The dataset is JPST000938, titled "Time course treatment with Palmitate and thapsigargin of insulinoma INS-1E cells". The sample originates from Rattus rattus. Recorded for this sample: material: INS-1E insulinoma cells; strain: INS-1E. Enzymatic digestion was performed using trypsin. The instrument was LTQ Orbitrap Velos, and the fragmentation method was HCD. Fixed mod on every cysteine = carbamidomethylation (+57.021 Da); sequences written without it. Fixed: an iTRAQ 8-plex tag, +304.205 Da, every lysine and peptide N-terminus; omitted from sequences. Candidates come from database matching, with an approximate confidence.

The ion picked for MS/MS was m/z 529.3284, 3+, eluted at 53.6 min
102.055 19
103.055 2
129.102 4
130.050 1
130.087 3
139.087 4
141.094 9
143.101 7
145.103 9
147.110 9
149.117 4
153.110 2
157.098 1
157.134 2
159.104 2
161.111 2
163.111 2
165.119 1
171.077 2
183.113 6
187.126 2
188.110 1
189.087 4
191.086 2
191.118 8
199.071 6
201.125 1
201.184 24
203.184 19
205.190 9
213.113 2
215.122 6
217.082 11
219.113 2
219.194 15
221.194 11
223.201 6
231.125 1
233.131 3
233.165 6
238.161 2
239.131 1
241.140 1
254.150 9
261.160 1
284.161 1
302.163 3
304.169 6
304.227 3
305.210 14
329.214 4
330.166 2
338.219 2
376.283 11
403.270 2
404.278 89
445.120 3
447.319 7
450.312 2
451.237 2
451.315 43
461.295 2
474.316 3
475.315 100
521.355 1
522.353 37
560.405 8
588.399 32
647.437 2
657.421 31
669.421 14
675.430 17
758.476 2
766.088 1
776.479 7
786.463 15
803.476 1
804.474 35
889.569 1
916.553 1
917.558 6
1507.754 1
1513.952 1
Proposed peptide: VAISELFAK (confidence 0.99)
Modified residues: only the fixed ones
Elemental formula: C60[13C]14H124N16[15N]2O19
Calculated mass: 1584.9701 Da
Error: -4.2 ppm
Bonds covered: 8 of 8
Source protein: Nucleolin (Ncl, P13383)
Fragment annotation:
mz,ion
102.055,immonium E
183.113,internal IS-H2O
189.087,internal SE-CO
191.118,internal FA-CO
199.071,internal SE-H2O
201.125,internal IS
217.082,internal SE
219.113,internal FA
233.165,internal LF-CO
261.160,internal LF
305.210,tag ion
330.166,internal ISE
376.283,a1
404.278,b1
447.319,a2
451.315,y1
475.315,b2
522.353,y2
560.405,a3
588.399,b3
647.437,a4
657.421,b4-H2O
669.421,y3
675.430,b4
776.479,a5
786.463,b5-H2O
804.474,b5
889.569,a6
917.558,b6